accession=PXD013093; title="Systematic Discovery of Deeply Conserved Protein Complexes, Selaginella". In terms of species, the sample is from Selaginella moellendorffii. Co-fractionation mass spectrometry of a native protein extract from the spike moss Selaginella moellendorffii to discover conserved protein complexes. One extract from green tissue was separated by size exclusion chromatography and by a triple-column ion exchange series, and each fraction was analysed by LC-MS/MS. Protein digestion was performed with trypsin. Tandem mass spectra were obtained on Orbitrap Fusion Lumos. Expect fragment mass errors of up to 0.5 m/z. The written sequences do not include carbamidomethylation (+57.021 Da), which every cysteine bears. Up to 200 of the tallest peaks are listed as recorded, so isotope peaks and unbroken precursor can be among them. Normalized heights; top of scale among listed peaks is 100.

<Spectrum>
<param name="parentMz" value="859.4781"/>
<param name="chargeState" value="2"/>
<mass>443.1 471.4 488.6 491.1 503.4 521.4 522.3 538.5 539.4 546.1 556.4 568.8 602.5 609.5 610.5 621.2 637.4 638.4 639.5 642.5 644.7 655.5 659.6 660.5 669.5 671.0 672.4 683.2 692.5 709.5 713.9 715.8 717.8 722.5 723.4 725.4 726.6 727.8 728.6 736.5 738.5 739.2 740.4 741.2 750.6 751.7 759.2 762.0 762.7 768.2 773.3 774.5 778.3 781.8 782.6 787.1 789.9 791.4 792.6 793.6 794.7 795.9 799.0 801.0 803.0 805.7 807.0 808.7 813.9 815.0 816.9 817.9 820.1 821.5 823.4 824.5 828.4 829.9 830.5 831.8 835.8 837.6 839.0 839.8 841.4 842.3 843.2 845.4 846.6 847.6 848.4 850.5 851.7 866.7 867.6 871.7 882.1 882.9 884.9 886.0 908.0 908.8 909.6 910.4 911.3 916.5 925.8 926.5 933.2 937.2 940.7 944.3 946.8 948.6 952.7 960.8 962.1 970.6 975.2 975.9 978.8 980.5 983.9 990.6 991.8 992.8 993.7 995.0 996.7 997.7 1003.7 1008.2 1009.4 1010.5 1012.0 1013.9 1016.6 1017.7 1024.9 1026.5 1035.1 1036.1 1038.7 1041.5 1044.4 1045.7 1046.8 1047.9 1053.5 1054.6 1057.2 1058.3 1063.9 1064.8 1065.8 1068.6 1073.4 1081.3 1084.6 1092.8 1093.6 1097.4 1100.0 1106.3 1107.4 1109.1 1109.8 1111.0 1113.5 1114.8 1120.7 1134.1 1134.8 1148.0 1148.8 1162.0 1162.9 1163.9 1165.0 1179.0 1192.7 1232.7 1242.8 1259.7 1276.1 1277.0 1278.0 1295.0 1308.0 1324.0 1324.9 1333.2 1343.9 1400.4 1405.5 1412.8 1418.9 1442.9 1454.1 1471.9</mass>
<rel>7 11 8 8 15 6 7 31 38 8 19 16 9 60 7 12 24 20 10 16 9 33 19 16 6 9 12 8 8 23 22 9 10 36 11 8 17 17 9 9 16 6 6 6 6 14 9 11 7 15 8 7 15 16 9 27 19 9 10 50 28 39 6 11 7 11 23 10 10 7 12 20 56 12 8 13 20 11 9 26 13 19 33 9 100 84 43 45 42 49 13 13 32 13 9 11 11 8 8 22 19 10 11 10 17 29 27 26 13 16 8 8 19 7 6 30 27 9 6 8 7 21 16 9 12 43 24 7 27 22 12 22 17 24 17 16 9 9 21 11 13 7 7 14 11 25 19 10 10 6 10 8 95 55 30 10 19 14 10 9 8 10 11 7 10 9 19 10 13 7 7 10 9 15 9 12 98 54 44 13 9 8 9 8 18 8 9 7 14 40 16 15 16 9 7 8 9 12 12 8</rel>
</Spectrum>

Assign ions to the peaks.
[(609.5, "y5"), (722.5, "y6"), (793.6, "y7"), (992.8, "y9"), (1063.9, "y10"), (1162.9, "y11"), (556.4, "b6"), (655.5, "b7"), (726.6, "b8"), (925.8, "b10"), (996.7, "b11"), (1109.8, "b12"), (1324.0, "b14"), (538.5, "b6-H2O"), (539.4, "b6-NH3"), (637.4, "b7-H2O"), (978.8, "b11-H2O"), (610.5, "y5 isotope"), (723.4, "y6 isotope"), (794.7, "y7 isotope"), (993.7, "y9 isotope"), (997.7, "b11 isotope"), (1064.8, "y10 isotope"), (1111.0, "b12 isotope"), (1163.9, "y11 isotope"), (1324.9, "b14 isotope")]

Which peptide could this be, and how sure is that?
ALNSGIVAQAALDVFTK
Confidence: high, 99%
Runners-up: none

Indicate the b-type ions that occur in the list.
b6, b7, b8, b10, b11, b12 and b14.